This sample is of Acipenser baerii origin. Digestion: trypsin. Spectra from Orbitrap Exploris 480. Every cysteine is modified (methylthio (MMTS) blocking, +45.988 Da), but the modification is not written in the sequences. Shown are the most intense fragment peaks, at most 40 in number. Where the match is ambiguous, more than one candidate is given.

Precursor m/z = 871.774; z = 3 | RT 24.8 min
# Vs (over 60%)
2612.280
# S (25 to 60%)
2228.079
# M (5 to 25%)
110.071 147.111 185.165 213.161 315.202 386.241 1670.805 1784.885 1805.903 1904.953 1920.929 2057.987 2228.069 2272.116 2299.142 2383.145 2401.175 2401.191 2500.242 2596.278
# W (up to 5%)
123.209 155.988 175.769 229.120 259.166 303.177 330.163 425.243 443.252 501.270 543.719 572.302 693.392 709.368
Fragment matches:
147.111  y1 +K
315.202  y3 +PA
386.241  y4 +A
501.270  y5 +D
572.302  y6 +A
709.368  y7 +H
1670.805  y15
1920.929  y17 +HL
2057.987  y18 +H
2272.116  y20 +TL
2401.175  y21 +E
2500.242  y22 +V
213.161  b2 +IV
443.252  b4 +ET
693.392  b6 +LH
1805.903  b15
1904.953  b16 +V
2228.079  b19 +HAD
2299.142  b20 +A
2383.145  y21-H2O
425.243  b4-H2O
185.165  a2
229.120  internal VE
110.071  immonium H
ID: IVETLHHLVQNNQEQVHADAPAK with a sodium ion in place of a proton (+21.982 Da); the site is not settled (90%)
Protein match: Vitellogenin (EOD39_12989, A0A662YPP2); Protein positions: 306-328; Observed mass: 2612.300 Da